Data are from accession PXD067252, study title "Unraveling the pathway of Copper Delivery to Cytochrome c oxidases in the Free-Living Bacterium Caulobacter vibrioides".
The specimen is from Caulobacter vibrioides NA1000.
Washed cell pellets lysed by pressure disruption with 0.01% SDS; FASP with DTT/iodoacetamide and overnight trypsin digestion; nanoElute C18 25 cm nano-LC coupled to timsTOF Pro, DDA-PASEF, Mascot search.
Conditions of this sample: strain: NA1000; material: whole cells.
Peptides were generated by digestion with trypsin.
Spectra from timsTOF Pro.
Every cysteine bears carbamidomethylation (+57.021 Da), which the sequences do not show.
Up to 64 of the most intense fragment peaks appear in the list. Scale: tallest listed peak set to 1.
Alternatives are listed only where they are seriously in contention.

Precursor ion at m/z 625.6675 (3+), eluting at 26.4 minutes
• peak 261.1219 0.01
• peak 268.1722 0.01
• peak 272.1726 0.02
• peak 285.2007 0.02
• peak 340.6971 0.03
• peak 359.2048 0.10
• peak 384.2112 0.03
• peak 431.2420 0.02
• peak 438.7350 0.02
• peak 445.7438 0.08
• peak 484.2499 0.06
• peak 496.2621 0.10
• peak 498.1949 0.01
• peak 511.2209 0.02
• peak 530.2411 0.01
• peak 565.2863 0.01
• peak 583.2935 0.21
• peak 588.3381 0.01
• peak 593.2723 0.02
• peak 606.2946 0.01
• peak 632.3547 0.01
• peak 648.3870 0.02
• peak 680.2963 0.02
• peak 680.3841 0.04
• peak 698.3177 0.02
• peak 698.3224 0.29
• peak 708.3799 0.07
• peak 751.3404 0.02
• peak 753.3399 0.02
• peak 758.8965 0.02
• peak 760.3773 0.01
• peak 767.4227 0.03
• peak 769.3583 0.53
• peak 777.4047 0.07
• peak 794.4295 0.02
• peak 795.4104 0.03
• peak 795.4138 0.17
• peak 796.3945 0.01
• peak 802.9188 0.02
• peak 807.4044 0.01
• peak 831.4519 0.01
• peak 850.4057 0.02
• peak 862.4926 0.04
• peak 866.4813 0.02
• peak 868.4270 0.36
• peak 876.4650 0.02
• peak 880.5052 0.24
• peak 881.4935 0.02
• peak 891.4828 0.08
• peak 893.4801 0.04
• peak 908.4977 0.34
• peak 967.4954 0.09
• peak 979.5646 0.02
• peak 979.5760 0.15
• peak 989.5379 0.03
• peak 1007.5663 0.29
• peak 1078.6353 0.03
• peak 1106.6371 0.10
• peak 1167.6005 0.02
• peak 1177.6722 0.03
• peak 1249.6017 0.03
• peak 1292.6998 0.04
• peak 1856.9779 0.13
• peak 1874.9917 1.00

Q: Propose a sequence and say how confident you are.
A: KRPYYSIVVADSHSPR
Estimated probability: 99%

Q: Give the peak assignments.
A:
261.1219  internal-PY
272.1726  y2
285.2007  b2
359.2048  y3
445.7438  b7-H2O^2+
484.2499  y9^2+
496.2621  y4
511.2209  internal-PYYS
565.2863  y5-H2O
583.2935  y5
680.3841  a5
698.3224  y6
708.3799  b5
751.3404  y7-H2O
758.8965  b13^2+
767.4227  a6
769.3583  y7
777.4047  b6-H2O
795.4138  b6
868.4270  y8
880.5052  a7
908.4977  b7
967.4954  y9
979.5760  a8
1007.5663  b8
1078.6353  a9
1106.6371  b9
1167.6005  y11
1177.6722  b10
1292.6998  b11
1874.9917  p

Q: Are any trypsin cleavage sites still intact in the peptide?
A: The count is 1, after K1.